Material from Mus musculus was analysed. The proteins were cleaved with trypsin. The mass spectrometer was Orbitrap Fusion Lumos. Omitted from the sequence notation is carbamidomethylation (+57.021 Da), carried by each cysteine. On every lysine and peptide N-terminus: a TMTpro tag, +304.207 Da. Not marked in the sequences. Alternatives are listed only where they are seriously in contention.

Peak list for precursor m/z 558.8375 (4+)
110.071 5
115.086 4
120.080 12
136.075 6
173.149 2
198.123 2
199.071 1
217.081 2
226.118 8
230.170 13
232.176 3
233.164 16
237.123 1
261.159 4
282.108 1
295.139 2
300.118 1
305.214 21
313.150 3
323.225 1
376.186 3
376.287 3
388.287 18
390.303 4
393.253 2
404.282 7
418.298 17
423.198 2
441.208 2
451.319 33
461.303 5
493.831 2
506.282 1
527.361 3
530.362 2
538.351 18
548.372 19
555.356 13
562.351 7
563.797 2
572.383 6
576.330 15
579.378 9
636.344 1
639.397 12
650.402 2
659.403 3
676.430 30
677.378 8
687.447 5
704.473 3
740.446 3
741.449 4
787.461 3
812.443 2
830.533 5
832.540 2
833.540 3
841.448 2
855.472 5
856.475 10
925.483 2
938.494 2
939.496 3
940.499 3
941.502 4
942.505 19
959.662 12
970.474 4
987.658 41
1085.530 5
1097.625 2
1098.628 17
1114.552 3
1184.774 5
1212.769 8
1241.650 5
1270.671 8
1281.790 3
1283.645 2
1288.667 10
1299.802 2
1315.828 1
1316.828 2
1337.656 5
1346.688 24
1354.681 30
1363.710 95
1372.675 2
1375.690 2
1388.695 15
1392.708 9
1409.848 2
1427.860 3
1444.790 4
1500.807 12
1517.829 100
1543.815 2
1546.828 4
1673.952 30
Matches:
* LHKPQSQEPQK - high
Mods: only the fixed ones; Chemical formula: C81[13C]21H169N21[15N]6O27; Precursor error: +0.0 ppm; Explained intensity: 25%; Bond coverage: 9 of 10; Species: Mus musculus; Residues whose order the peaks leave open: P4-Q5
Identified fragments: b3 (987.66), y1 (451.32), y3 (676.43), tag ion (305.21), b1 (418.30), b2 (555.36), a3 (959.66), y2 (579.38), b5 (1212.77), y2-NH3 (562.35), imm H (110.07), a5 (1184.77), a1 (390.30), b7 (1427.86), a2 (527.36), y3-NH3 (659.40), b6-H2O (1281.79), y4-H2O (787.46), internal-PQS (313.15), internal-PQS-H2O (295.14), internal-PQSQ (441.21), b6 (1299.80), b7-H2O (1409.85), b6(2+) (650.40)